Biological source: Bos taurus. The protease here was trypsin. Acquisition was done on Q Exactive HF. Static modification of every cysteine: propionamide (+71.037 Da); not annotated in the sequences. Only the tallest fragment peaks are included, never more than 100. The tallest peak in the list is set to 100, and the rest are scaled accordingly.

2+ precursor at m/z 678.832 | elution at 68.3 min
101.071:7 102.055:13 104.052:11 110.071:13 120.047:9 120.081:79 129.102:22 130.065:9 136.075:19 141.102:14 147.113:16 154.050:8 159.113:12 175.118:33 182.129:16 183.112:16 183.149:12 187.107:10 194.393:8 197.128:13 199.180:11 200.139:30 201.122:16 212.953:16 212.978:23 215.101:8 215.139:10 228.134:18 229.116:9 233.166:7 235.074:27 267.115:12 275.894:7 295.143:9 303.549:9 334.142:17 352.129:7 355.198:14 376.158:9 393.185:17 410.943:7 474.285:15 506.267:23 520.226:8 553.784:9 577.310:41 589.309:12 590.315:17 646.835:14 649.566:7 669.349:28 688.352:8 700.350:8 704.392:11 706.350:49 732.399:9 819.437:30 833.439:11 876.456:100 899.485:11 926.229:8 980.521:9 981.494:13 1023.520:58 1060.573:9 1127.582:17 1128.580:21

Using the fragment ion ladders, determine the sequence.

The precursor ion at m/z 678.832 carries charge 2+, so its neutral mass is 1355.649 Da.

y series from the C-terminal end, starting value H2O + H+ (19.018):
y1 175.118: +156.100 = R
y? 393.185: +218.067 = a gap that could be A + M(+15.99), or M + S
y? 506.267: +113.082 = L/I
y? 577.310: +71.043 = A
y? 706.350: +129.040 = E
y? 819.437: +113.087 = L/I
y? 876.456: +57.019 = G
y? 1023.520: +147.064 = F
Going from the last y ion to the whole peptide (MH+): 333.14 = a gap that could be F + W

Beginning at a proton (1.007), read the b ions from the N-terminus:
b2 187.107: +186.100 = a gap that could be S + V
b3 334.142: +147.035 = M(+15.99)

That gives [186.100]M(ox)FGLEAL[218.067]R; these steps do not settle the rest. I and L are not distinguished.

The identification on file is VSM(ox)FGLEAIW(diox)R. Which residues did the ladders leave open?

186.100 = VS (calculated 186.100)
218.067 = W(diox) (calculated 218.069)
The whole peptide comes to 1355.654 Da, against 1355.649 measured.

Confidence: 0.90
Peak assignments: 102.055 (immonium E) | 104.052 (immonium M) | 120.081 (immonium F) | 159.113 (a2) | 175.118 (y1) | 187.107 (b2) | 235.074 (SM(ox) internal) | 334.142 (b3) | 352.129 (M(ox)FG internal) | 376.158 (y2-NH3) | 393.185 (y2) | 506.267 (y3) | 520.226 (b5-H2O) | 577.310 (y4) | 646.835 (precursor-CH4SO 2+) | 706.350 (y5) | 819.437 (y6) | 876.456 (y7) | 1023.520 (y8)